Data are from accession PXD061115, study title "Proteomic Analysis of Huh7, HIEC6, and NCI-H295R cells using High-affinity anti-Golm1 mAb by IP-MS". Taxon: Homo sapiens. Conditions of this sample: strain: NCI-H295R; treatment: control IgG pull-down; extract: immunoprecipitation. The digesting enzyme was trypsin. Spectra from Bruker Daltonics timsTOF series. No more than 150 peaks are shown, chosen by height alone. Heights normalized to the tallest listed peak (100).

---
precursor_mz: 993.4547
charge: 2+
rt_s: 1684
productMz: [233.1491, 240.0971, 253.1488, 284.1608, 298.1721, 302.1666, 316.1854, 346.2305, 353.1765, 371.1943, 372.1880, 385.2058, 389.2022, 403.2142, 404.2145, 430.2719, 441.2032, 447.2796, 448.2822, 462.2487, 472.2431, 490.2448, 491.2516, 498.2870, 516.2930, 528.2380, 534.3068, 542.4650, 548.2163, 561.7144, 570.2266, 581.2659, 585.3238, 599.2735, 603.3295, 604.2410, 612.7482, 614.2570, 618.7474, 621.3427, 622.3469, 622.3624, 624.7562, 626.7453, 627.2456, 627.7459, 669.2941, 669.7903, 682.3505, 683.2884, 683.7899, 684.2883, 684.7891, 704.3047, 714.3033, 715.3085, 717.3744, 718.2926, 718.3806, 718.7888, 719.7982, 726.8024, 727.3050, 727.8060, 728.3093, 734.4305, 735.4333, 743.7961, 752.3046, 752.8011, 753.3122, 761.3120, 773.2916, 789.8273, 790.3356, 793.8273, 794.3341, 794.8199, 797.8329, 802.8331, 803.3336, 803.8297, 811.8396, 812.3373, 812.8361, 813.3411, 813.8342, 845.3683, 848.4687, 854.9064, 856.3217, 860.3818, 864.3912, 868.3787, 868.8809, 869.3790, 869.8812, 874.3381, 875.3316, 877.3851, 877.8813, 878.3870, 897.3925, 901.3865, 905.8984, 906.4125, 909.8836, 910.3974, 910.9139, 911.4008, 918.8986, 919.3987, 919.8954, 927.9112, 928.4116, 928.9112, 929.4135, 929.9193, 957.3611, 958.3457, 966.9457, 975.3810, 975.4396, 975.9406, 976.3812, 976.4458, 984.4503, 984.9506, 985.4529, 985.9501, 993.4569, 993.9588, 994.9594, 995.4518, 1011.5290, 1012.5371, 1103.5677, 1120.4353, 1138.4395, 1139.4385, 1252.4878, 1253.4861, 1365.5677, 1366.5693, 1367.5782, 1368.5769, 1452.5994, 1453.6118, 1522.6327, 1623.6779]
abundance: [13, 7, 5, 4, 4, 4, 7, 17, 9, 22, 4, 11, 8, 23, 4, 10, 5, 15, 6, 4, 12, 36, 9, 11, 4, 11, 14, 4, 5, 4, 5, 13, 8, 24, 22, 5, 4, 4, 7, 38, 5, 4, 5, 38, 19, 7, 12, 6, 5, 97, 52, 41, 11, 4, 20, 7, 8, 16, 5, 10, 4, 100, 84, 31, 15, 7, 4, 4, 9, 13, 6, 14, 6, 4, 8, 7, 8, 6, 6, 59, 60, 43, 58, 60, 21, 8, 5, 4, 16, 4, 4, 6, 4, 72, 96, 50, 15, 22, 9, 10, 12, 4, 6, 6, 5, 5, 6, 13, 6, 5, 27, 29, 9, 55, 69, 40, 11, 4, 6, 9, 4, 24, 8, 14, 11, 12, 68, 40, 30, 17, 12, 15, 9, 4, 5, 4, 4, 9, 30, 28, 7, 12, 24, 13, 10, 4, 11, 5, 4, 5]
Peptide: TPQNSADC[+57.0215]TYNLSSTLTL
Match confidence: near certain
Alternative assignments: none found
Modifications: carbamidomethylation on C8
Theoretical neutral mass: 1984.9048 Da
Error: -5.0 ppm
Intensity explained: 28%
Backbone bonds with an ion: 13 of 17
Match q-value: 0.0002
Measured neutral mass: 1984.895 Da
Specificity: one end was not made by the enzyme
Order not shown by the fragments: T1-N4, T17-L18
Peaks accounted for:
ion	m/z
precursor-H2O++	984.4503
precursor-H2O++ isotope	984.9506
y6	621.3427
precursor-H2O++ 2nd isotope	985.4529
b10	1138.4395
b10 isotope	1139.4385
b9	975.3810
b6	599.2735
b12	1365.5677
int(STLT)	403.2142
y6-H2O	603.3295
b8	874.3381
b7	714.3033
precursor-H2O++ 3rd isotope	985.9501
y3	346.2305
y8	848.4687
precursor++ isotope	993.9588
y4	447.2796
y5	534.3068
b6-H2O	581.2659
b12 isotope	1366.5693
y2	233.1491
precursor++	993.4569
b13	1452.5994
b5	528.2380
b9 isotope	976.3812
b12 2nd isotope	1367.5782
b10-H2O	1120.4353
b9-NH3	958.3457
int(LSST)	389.2022
b11	1252.4878
int(TLT)	316.1854
y7	734.4305
b7 isotope	715.3085
b9-H2O	957.3611
y4 isotope	448.2822
b4	441.2032
y6 isotope	622.3469
y9	1011.5290
b13 isotope	1453.6118
int(STLT) isotope	404.2145
b12 3rd isotope	1368.5769
y9 isotope	1012.5371
b8-H2O	856.3217
y7 isotope	735.4333
int(TLT-H2O)	298.1721
y5-H2O	516.2930